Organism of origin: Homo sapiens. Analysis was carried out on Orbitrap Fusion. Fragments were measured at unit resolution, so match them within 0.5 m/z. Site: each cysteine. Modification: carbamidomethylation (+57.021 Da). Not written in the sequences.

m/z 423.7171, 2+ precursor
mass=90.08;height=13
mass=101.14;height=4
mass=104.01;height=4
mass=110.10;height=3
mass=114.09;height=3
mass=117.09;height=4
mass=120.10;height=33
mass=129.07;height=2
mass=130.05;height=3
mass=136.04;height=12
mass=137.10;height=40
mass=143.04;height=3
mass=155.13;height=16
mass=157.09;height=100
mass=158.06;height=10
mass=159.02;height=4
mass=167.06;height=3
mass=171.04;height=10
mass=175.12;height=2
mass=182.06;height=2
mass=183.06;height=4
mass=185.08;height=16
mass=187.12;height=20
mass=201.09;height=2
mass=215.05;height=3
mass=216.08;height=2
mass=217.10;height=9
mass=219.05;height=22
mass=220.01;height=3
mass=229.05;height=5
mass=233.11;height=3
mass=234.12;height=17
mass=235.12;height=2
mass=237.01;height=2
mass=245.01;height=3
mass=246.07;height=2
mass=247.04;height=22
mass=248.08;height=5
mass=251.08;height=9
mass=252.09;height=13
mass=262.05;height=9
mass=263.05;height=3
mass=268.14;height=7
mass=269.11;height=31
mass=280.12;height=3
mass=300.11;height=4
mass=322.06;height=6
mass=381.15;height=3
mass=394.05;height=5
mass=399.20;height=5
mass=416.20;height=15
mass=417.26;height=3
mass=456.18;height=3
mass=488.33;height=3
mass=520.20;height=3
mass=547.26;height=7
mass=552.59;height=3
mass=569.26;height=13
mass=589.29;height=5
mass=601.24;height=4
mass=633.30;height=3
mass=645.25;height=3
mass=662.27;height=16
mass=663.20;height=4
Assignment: AIDMFNK(+8) [99%]
Mods: a heavy SILAC label on K7 | Elemental formula: C31[13C]6H59N7[15N]2O11S | Theoretical neutral mass: 845.4197 Da | Backbone bonds with an ion: 5 of 6 | From protein: Mitochondrial import receptor subunit TOM70 (TOMM70, O94826) | Observed mass: 845.420 Da
Fragment assignments:
imm(M): 104.01
imm(F): 120.10
y1-H2O+: 137.10
y1+: 155.13
a2+: 157.09
b2-H2O+: 167.06
b2+: 185.08
y2-H2O+: 251.08
y2-NH3+: 252.09
y2+: 269.11
b3+: 300.11
y3-NH3+: 399.20
y3+: 416.20
y3+ M+1: 417.26
y4+: 547.26
y5-NH3+: 645.25
y5+: 662.27
y5+ M+1: 663.20